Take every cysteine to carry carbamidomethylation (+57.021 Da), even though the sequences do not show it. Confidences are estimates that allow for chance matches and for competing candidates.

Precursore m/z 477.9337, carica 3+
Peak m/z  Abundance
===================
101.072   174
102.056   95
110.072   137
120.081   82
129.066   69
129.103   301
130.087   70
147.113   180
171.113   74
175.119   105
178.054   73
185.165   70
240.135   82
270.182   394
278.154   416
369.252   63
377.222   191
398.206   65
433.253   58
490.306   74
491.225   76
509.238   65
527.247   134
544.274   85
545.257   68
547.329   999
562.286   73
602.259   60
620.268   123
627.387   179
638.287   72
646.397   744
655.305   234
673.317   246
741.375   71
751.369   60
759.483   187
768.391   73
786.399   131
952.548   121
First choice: EKGTEQLVGLVMK
Assignment confidence: high
Modifications: none
Explained intensity: 76%
Backbone bonds with an ion: 8 of 12
Order not fixed by the main ion series: E1-E5
What each peak is: [(547.329, "y5"), (646.397, "y6"), (278.154, "y2"), (270.182, "int(LVG)"), (129.103, "y1-H2O"), (673.317, "b6"), (655.305, "b6-H2O"), (377.222, "y3"), (759.483, "y7"), (147.113, "y1"), (101.072, "immonium Q"), (527.247, "b5-H2O"), (786.399, "b7"), (102.056, "a1"), (240.135, "b2-H2O"), (171.113, "int(GL)"), (490.306, "y4"), (768.391, "b7-H2O"), (130.087, "y1-NH3"), (545.257, "b5"), (398.206, "b4-H2O"), (369.252, "int(VGLV)")]

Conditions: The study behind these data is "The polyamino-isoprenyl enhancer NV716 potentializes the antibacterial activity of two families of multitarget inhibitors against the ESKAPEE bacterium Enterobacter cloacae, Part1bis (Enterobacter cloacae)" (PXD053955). The biological source of the sample is Enterobacter cloacae. Conditions of this sample: strain: ATCC 23355; material: cell lysate; extract: streptavidin enrichment of click-labelled proteins. Digest: trypsin. Run on Q Exactive Plus. These are deconvoluted peaks, so an ion of higher charge, the precursor included, can appear at its 1+ m/z.